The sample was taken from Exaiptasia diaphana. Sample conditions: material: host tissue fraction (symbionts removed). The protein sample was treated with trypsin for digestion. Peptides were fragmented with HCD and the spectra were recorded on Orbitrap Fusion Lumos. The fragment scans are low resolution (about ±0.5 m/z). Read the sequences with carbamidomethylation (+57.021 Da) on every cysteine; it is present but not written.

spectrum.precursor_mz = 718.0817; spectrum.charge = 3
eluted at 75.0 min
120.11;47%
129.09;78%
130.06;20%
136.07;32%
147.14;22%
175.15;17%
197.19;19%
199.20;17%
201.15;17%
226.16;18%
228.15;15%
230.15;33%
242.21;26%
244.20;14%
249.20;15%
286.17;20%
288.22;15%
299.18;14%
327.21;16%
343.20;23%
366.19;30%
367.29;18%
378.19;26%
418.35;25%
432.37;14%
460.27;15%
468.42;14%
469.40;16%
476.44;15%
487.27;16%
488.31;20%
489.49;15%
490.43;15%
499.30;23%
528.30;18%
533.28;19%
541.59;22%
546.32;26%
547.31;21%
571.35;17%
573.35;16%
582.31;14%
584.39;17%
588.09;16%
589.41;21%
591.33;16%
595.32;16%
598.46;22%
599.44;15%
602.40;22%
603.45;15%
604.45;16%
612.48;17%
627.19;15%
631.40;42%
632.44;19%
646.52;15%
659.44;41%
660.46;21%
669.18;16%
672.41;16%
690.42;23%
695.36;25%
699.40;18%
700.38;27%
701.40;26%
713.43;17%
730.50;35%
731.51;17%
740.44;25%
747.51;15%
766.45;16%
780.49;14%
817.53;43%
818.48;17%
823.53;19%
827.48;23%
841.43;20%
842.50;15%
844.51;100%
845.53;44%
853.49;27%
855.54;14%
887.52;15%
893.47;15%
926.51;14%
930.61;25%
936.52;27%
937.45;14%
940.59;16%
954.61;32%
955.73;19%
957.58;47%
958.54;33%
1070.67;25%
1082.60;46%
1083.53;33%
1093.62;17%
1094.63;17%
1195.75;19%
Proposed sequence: KIPGATGDLTQLLNAIQTAVK
Reliability: firm
Runners-up: nothing close
Mods: none; Elemental formula: C95H166N26O30; Monoisotopic mass: 2151.2263 Da; Bond coverage: 11 of 20; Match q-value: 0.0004; Observed mass: 2151.223 Da; Order taken from the database: K1-I2, P3-D8, T10-Q11, T18-V20
Labelled peaks:
y1-18: 129.09
y1: 147.14
y2-18: 228.15
b2: 242.21
y3-18: 299.18
y4: 418.35
y5-18: 528.30
y5: 546.32
b12(2+): 598.46
y6: 659.44
y6 isotope: 660.46
y7-17: 713.43
y7: 730.50
y7 isotope: 731.51
b8: 740.44
b15(2+): 747.51
y8-17: 827.48
y8: 844.51
y8 isotope: 845.53
b9: 853.49
b10-18: 936.52
b10-18 isotope: 937.45
y9-17: 940.59
y9: 957.58
y9 isotope: 958.54
y10: 1070.67
b11: 1082.60
b11 isotope: 1083.53
b12: 1195.75